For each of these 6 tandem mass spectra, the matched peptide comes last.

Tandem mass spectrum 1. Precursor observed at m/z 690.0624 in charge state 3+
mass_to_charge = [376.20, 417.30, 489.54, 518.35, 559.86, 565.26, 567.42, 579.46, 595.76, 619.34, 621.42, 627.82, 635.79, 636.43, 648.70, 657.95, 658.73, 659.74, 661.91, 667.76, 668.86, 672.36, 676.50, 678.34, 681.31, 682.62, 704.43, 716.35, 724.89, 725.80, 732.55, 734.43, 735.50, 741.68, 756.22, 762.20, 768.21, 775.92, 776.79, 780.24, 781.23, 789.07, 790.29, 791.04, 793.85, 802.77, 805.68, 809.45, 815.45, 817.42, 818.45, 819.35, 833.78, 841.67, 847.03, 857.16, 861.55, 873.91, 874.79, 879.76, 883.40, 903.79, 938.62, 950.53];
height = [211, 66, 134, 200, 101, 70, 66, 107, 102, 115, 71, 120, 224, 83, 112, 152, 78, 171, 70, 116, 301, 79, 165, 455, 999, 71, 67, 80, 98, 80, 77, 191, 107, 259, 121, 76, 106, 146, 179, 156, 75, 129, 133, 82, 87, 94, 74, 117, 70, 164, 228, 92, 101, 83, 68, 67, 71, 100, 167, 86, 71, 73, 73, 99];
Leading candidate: [+229.1629]-MIFIPSSIAFLTTLER [90%]
Chemical formula: C94[13C]4H159N20[15N]O25S; Organism: Homo sapiens
Labelled peaks:
417.30	y3+
518.35	y4+
559.86	b8++
619.34	y5+ or y11++
621.42	b3+
668.86	b10++
732.55	y6+
734.43	b4+
735.50	b4+ isotope
775.92	b12++
861.55	y7-H2O+
938.62	b15-H2O++
950.53	y8+

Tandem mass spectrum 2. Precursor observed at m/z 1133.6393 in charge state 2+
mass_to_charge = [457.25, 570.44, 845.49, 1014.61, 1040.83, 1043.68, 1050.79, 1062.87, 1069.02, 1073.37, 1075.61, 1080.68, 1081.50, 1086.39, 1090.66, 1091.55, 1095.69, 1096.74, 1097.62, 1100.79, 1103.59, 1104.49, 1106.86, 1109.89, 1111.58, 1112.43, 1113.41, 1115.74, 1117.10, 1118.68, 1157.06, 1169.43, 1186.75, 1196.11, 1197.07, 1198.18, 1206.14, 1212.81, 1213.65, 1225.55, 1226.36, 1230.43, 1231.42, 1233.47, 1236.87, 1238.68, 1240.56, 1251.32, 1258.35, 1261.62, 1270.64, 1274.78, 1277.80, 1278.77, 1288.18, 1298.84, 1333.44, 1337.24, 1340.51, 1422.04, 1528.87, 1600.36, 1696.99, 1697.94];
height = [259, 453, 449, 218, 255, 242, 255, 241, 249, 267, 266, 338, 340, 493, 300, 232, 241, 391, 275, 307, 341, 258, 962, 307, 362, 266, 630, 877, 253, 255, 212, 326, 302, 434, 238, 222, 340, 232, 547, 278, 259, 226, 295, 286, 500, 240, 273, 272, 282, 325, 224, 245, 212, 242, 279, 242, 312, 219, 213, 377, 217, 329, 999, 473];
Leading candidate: [+229.1629]-NLLPATLQLIDTYASFTR [90%]
Chemical formula: C101[13C]4H169N24[15N]O30; Organism: Homo sapiens
Labelled peaks:
457.25	b2+
570.44	b3+
845.49	y7+
1062.87	b8-H2O+
1080.68	b8+
1186.75	y10+
1422.04	b11+
1528.87	y13+
1696.99	y15+
1697.94	y15+ isotope

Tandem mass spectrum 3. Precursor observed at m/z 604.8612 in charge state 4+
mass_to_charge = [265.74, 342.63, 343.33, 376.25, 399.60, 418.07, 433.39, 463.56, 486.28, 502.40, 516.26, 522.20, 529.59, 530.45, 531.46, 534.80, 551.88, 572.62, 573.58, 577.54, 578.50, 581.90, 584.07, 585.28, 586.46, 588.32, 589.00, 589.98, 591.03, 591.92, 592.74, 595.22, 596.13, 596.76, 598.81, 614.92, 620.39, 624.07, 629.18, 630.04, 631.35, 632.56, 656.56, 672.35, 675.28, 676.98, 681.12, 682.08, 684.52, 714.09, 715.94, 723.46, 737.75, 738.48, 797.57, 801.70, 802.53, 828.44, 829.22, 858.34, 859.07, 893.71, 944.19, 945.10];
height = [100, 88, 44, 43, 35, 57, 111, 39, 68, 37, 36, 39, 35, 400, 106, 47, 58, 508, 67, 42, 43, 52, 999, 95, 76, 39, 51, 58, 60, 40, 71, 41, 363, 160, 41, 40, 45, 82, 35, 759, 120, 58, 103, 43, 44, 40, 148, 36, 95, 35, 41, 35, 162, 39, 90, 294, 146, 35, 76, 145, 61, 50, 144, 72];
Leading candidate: [+229.1629]-K[+229.1629]PLTSNC[+57.0215]TIQIATPGK[+229.1629] [99%]
Chemical formula: C98[13C]12H189N24[15N]3O30S; Organism: Homo sapiens
Labelled peaks:
265.74	y3++
376.25	y1+
433.39	y2+
530.45	y3+
531.46	y3+ isotope
631.35	y4+
656.56	a2+
681.12	b8++
684.52	b2+
737.75	b9++
797.57	b3+
801.70	b10++ or y13-H2O++
858.34	b11++ or y14-H2O++
893.71	b12++
944.19	b13++

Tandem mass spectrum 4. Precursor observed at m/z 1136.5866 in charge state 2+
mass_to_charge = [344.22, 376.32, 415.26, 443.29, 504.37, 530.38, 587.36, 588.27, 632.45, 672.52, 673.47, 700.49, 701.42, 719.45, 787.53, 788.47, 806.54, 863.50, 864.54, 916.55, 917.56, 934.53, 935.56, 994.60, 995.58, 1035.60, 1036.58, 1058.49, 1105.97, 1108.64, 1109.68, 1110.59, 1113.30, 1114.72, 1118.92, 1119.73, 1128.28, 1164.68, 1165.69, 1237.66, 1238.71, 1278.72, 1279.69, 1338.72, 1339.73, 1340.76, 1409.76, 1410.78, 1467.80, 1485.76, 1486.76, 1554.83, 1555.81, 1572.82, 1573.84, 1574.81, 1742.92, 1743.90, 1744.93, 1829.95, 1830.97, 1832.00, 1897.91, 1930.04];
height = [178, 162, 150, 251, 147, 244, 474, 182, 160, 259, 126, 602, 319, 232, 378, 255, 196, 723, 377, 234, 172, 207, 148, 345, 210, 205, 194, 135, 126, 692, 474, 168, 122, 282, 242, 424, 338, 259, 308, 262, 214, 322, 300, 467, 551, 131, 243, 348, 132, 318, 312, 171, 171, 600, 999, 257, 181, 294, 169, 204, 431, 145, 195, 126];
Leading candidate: [+229.1629]-NVSGISFTENMGSSQQK[+229.1629] [99%]
Chemical formula: C90[13C]8H160N24[15N]2O33S; Organism: Homo sapiens
Labelled peaks:
344.22	b1+
376.32	y1+
415.26	a2+
443.29	b2+
504.37	y2+
530.38	b3+
587.36	b4+
588.27	b4+ isotope
632.45	y3+
672.52	a5+
700.49	b5+
701.42	b5+ isotope
719.45	y4+
787.53	b6+
806.54	y5+
863.50	y6+
864.54	y6+ isotope
916.55	b7-H2O+
934.53	b7+
935.56	b7+ isotope
994.60	y7+
995.58	y7+ isotope
1035.60	b8+
1108.64	y8+
1109.68	y8+ isotope
1164.68	b9+
1237.66	y9+
1238.71	y9+ isotope
1278.72	b10+
1279.69	b10+ isotope
1338.72	y10+
1409.76	b11+
1467.80	y11-H2O+
1485.76	y11+
1486.76	y11+ isotope
1554.83	y12-H2O+
1572.82	y12+
1742.92	y14+
1829.95	y15+

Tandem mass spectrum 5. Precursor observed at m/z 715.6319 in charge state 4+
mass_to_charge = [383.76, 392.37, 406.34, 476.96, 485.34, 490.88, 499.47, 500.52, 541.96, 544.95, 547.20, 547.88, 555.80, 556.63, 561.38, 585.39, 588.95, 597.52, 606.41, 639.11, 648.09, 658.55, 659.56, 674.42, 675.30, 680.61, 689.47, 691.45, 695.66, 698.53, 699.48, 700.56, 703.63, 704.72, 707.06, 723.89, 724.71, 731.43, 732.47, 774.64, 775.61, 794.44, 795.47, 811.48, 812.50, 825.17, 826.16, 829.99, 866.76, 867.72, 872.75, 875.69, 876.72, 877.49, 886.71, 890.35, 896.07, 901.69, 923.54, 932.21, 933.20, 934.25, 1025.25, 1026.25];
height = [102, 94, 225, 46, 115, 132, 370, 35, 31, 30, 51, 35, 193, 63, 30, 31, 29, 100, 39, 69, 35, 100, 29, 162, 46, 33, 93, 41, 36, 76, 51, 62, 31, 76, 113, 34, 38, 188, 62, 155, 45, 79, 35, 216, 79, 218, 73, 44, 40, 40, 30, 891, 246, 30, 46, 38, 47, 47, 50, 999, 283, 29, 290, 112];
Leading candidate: [+229.1629]-VC[+57.0215]ANHWITTTMNLK[+229.1629]PLSGSDR [99%]
Chemical formula: C118[13C]8H205N33[15N]2O36S2
Labelled peaks:
406.34	b5++
499.47	b6++
555.80	b7++
658.55	y10++
674.42	b4+
675.30	b4+ isotope
731.43	y7+
732.47	y7+ isotope
774.64	y12++
794.44	b5-NH3+
795.47	b5-NH3+ isotope
811.48	b5+
812.50	b5+ isotope
825.17	y13++
829.99	b12++
875.69	y14++
932.21	y15++
1025.25	y16++

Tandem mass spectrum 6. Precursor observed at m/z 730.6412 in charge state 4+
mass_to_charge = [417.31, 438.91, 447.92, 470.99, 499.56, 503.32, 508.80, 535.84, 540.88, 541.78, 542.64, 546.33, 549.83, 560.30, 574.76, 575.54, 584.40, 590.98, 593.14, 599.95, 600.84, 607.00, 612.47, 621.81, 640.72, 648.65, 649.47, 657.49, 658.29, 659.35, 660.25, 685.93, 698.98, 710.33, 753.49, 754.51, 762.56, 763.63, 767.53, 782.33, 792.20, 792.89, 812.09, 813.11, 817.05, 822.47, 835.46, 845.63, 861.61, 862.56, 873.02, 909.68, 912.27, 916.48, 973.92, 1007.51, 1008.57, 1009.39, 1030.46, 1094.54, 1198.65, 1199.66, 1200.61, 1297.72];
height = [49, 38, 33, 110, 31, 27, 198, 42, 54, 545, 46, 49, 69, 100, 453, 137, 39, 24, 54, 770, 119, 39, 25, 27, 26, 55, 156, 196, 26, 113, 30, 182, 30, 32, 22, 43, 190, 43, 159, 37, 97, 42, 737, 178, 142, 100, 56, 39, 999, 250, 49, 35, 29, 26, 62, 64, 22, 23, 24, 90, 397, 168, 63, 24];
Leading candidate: [+229.1629]-LPGDHSYVSQPLVVPADQQLEIER [99%]
Chemical formula: C127[13C]4H208N33[15N]O41; Organism: Homo sapiens
Labelled peaks:
417.31	y3+
546.33	y4+
549.83	b8++
599.95	y10++
612.47	b4+
649.47	y11++
657.49	b10++
659.35	y5+
660.25	y5+ isotope
698.98	y12++
762.56	b12++
812.09	b13++
861.61	b14++
1030.46	y8+
1198.65	y10+
1199.66	y10+ isotope
1297.72	y11+

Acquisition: Sample from Homo sapiens. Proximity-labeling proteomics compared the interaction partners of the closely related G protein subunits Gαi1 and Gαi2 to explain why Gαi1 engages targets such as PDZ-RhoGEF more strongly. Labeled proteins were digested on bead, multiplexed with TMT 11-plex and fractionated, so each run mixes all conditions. On-bead tryptic digestion of proximity-labeled proteins, TMT 11-plex labeling, high-pH reversed-phase fractionation into eight fractions; nanoLC C18 50 cm, Orbitrap Fusion with multinotch SPS-MS3 quantitation. The protein sample was treated with trypsin for digestion. The instrument in this experiment was Orbitrap Fusion; ions were fragmented by CID. Fragment m/z values are accurate only to about 0.5.